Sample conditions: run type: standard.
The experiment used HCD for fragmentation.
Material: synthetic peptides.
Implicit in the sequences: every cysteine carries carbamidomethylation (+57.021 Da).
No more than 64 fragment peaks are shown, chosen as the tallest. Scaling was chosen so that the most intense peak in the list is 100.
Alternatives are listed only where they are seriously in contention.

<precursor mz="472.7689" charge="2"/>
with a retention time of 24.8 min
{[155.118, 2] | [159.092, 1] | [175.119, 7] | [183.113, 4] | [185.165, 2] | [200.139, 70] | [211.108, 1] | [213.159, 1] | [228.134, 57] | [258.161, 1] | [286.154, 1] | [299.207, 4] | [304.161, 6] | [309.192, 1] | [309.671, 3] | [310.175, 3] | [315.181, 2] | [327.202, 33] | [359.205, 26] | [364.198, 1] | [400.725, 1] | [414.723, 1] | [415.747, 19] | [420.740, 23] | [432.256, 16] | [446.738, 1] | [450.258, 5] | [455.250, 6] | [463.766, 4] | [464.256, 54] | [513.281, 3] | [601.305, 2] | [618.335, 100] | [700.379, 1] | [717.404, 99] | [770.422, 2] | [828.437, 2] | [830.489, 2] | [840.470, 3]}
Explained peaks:
y1+	175.119
y2+	304.161
y3+	432.256
y4+	618.335
y4++	309.671
y5+	717.404
y5++	359.205
y6+	830.489
y6++	415.747
b2+	228.134
b3+	327.202
b4+	513.281
b6+	770.422
y2-H2O+	286.154
y4-NH3+	601.305
y5-NH3+	700.379
b2-NH3+	211.108
b3-H2O+	309.192
b3-NH3+	310.175
a2+	200.139
a3+	299.207
p-H2O++	463.766
p-NH3++	464.256
LV-CO internal	185.165
LV internal	213.159
WK internal	315.181
imm(W)	159.092
Likeliest peptide: NLVWKER 99%
Modifications: none
Elemental formula: C43H69N13O11
Bonds covered: 6 of 6